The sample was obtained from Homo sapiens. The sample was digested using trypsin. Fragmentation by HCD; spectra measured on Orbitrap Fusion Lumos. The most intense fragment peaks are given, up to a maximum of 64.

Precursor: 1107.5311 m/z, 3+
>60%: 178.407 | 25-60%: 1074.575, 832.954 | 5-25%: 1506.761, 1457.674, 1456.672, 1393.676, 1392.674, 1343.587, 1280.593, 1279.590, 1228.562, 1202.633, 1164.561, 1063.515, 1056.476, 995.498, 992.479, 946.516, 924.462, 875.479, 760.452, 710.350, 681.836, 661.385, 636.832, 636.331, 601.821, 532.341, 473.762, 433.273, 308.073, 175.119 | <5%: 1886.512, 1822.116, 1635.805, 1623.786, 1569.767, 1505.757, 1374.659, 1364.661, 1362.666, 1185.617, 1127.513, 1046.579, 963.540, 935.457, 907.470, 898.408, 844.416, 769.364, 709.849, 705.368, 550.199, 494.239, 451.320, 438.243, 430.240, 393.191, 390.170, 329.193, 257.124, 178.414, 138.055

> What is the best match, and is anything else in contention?
[TMTpro]-QVEVDAQQC[Carbamidomethyl]M[Oxidation]LEILDTAGTEQFTAM[Oxidation]R, probability 0.99

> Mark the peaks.
- 175.119: y1
- 393.191: y3
- 494.239: y4
- 769.364: y6
- 898.408: y7
- 1056.476: y9
- 1127.513: y10
- 1228.562: y11
- 1343.587: y12
- 1456.672: y13
- 1569.767: y14
- 433.273: b1
- 532.341: b2
- 661.385: b3
- 760.452: b4
- 875.479: b5
- 946.516: b6
- 1074.575: b7
- 1202.633: b8
- 1362.666: b9
- 329.193: y3-64
- 430.240: y4-64
- 705.368: y6-64
- 935.457: y8-64
- 992.479: y9-64
- 1063.515: y10-64
- 1164.561: y11-64
- 1279.590: y12-64
- 1392.674: y13-64
- 1505.757: y14-64
- 1185.617: b8-17
- 1046.579: a7
- 390.170: int. M[Oxidation]LE
- 550.199: int. C[Carbamidomethyl]M[Oxidation]LE
- 1280.593: y12-64 isotope
- 1393.676: y13-64 isotope
- 1457.674: y13 isotope
- 1506.761: y14-64 isotope

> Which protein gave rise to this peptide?
Ras-related protein Rap-1b (RAP1B, P61224), residues 43 to 68 (shared; other genes: 1).

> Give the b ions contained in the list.
b1, b2, b3, b4, b5, b6, b7, b8 and b9.

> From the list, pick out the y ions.
y1, y3, y4, y6, y7, y9, y10, y11, y12, y13 and y14.